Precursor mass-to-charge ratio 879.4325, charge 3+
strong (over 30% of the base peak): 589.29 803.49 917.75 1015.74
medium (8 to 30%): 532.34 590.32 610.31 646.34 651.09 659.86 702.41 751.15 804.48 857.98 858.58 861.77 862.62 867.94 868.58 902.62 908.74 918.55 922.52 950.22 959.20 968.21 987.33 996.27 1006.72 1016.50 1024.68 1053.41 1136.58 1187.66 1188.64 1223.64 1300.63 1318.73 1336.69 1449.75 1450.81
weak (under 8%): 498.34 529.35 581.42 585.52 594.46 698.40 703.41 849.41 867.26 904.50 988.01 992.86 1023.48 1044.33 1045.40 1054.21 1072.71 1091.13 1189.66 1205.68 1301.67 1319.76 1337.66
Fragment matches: 532.34 y5, 589.29 y6, 702.41 y7, 803.49 y8, 902.62 y9, 1016.50 y10, 1187.66 y12, 594.46 y12++, 1300.63 y13, 651.09 y13++, 751.15 y15++, 857.98 y17++, 996.27 y19++, 646.34 b7, 1023.48 b10, 1136.58 b11, 1223.64 b12, 1336.69 b13, 1449.75 b14, 867.94 b17++, 917.75 b18++, 968.21 b19++, 1024.68 b20++, 698.40 y14-H2O++, 904.50 b9-H2O, 659.86 b13-H2O++, 959.20 b19-H2O++, 1015.74 b20-H2O++, 1072.71 b22-H2O++, 922.52 y18++ or b9, 590.32 y6 iso1, 703.41 y7 iso1, 804.48 y8 iso1, 1301.67 y13 iso1, 1337.66 b13 iso1, 1450.81 b14 iso1
Leading candidate: ESGDGTVFETLSILGNNVTIGGADNR
Chance of being right: 99%
Modifications: none
Elemental formula: C110H178N32O43
Calculated monoisotopic mass: 2635.2726 Da
Precursor mass error: +1.2 ppm
Explained intensity: 74%
Backbone bonds with an ion: 13 of 25
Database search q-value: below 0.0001

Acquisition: Organisms in this study: Bathymodiolus thermophilus and Bathymodiolus azoricus. Sample details: material: gill tissue. Digestion: trypsin. Fragment masses are of low resolution, good to about 0.5 m/z.